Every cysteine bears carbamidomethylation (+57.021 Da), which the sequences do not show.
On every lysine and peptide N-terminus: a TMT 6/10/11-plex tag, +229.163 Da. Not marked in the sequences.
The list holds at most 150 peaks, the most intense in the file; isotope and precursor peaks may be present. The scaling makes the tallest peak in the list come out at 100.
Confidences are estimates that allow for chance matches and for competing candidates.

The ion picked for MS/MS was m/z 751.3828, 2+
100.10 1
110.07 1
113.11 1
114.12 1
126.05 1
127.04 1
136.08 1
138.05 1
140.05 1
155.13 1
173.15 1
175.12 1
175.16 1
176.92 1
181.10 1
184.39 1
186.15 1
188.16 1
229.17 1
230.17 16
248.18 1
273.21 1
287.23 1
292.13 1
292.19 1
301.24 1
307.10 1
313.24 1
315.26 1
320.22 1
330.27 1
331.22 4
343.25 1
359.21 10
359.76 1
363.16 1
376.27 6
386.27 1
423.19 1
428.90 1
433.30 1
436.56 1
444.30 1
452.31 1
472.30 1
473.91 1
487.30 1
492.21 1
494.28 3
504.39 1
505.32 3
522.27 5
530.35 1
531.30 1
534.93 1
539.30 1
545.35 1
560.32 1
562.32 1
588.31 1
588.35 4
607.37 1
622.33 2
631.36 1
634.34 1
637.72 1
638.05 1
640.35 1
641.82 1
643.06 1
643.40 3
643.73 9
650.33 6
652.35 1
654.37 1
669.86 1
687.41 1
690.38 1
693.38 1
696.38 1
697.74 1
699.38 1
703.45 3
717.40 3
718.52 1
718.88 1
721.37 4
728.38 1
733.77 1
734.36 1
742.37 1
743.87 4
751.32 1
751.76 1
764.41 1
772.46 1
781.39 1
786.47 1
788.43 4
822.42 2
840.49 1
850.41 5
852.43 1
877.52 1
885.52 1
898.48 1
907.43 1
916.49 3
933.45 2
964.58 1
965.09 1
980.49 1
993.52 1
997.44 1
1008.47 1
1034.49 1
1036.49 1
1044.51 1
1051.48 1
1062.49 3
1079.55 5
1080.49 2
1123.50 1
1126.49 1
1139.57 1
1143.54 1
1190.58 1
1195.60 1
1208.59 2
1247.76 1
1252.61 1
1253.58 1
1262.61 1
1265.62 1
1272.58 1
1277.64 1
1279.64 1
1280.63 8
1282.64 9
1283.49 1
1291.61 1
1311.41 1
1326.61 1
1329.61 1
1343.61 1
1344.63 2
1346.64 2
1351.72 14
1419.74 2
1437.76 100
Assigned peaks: 136.08 imm Y, 230.17 intact tag, 331.22 a1, 359.21 b1, 376.27 y1, 487.30 y2-H2O, 494.28 a2, 505.32 y2, 522.27 b2, 588.35 y3-CH4SO, 622.33 a3, 634.34 y3-H2O, 650.33 b3, 652.35 y3, 693.38 a4, 717.40 y4-CH4SO, 721.37 b4, 742.37 p-H2O++, 781.39 y4, 788.43 y5-CH4SO, 822.42 a5, 850.41 b5, 852.43 y5, 916.49 y6-CH4SO, 933.45 b6-CH4SO, 980.49 y6, 997.44 b6, 1062.49 b7-CH4SO, 1079.55 y7-CH4SO, 1126.49 b7, 1143.54 y7
Peptide call: EYQAEM(ox)EK
P(correct): 0.99
PTMs: oxidation on M6 | Elemental formula: C59[13C]8H106N12[15N]2O22S | Monoisotopic mass: 1500.7536 Da | Precursor mass error: -1.7 ppm | Bonds covered: 7 of 7 | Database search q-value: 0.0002 | Neutral mass: 1500.751 Da | Order not fixed by the main ion series: none

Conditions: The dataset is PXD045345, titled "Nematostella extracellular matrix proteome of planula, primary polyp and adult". The sample derives from Nematostella vectensis. Conditions of this sample: material: decellularized mesoglea (extracellular matrix). Enzyme used for proteolysis: trypsin. The experiment used Q Exactive as its mass spectrometer.